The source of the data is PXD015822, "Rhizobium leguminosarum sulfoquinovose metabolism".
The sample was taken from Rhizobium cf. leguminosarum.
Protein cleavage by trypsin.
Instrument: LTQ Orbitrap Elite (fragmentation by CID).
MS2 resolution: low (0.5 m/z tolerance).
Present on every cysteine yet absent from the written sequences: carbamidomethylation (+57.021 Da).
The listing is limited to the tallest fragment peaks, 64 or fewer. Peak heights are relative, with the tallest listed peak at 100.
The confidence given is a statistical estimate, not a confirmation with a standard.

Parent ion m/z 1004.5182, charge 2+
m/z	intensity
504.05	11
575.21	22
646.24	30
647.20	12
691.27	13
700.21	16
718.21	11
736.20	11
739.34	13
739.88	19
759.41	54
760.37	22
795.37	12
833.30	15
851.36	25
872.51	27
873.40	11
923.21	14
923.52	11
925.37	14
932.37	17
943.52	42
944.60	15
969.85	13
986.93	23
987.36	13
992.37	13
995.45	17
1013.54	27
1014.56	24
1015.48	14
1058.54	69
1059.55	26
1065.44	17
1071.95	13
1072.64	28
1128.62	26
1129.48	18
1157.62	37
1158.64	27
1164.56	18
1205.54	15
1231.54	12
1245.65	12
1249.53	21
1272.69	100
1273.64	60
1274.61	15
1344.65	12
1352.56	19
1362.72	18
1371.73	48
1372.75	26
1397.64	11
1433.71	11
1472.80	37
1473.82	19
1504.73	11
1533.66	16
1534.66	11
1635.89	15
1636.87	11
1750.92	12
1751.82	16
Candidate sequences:
- EKDYTVDVDAILAAVTER (99%)
Formula: C87H142N22O32; Calculated mass: 2007.0161 Da; Precursor error: +2.9 ppm; Cleavages seen: 13 of 17; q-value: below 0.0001; Order not shown by the fragments: E1-K2, V15-R18
Explained peaks: 575.21 = y5; 646.24 = y6 +A; 759.41 = y7 +L; 872.51 = y8 +I; 943.52 = y9 +A; 1058.54 = y10 +D; 1157.62 = y11 +V; 1272.69 = y12 +D; 1371.73 = y13 +V; 1472.80 = y14 +T; 1635.89 = y15 +Y; 1750.92 = y16 +D; 736.20 = b6; 851.36 = b7 +D; 1065.44 = b9 +VD; 1249.53 = b11 +AI; 1362.72 = b12 +L; 1433.71 = b13 +A; 1504.73 = b14 +A; 833.30 = b7-H2O; 932.37 = b8-H2O; 1231.54 = b11-H2O; 1344.65 = b12-H2O; 995.45 = p-H2O^2; 647.20 = y6 13C; 760.37 = y7 13C; 873.40 = y8 13C; 944.60 = y9 13C; 1059.55 = y10 13C; 1158.64 = y11 13C; 1273.64 = y12 13C; 1372.75 = y13 13C; 1473.82 = y14 13C; 1636.87 = y15 13C; 1751.82 = y16 13C